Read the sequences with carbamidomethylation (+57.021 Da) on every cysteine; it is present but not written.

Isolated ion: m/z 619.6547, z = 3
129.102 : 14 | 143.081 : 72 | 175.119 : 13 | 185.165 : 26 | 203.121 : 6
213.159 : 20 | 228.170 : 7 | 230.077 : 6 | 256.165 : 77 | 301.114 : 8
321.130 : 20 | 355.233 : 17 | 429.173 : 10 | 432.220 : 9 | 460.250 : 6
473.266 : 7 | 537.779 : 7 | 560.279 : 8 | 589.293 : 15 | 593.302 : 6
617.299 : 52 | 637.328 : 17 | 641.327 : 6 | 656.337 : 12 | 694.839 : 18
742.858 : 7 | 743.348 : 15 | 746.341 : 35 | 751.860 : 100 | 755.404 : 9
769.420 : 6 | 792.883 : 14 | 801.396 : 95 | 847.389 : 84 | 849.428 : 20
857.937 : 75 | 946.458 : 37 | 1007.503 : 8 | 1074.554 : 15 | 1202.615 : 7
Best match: [+43.0058]-VLVNDAQKVTEGQQER [probable]
Elemental formula: C76H129N25O29; Precursor mass error: +1.9 ppm; Bond coverage: 14 of 15; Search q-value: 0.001; From protein: Transcription intermediary factor 1-beta (TRIM28, Q13263); Location: 312-327; Taxon: Homo sapiens
Annotation: 175.119 y1+, 432.220 y3+, 560.279 y4+, 617.299 y5+, 746.341 y6+, 847.389 y7+, 946.458 y8+, 1074.554 y9+, 537.779 y9++, 1202.615 y10+, 637.328 y11++, 694.839 y12++, 751.860 y13++, 801.396 y14++, 857.937 y15++, 143.081 b1+, 256.165 b2+, 355.233 b3+, 742.858 y13-H2O++, 743.348 y13-NH3++, 792.883 y14-NH3++, 849.428 y15-NH3++, 228.170 a2+, 185.165 LV-CO internal, 213.159 LV internal, 230.077 ND internal, 301.114 NDA internal, 429.173 NDAQ internal

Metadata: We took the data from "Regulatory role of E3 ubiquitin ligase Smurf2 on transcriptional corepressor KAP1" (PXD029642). The sample under study is from Homo sapiens. Proteins were cut into peptides with trypsin. The measurements used Q Exactive as the mass spectrometer and HCD for fragmentation.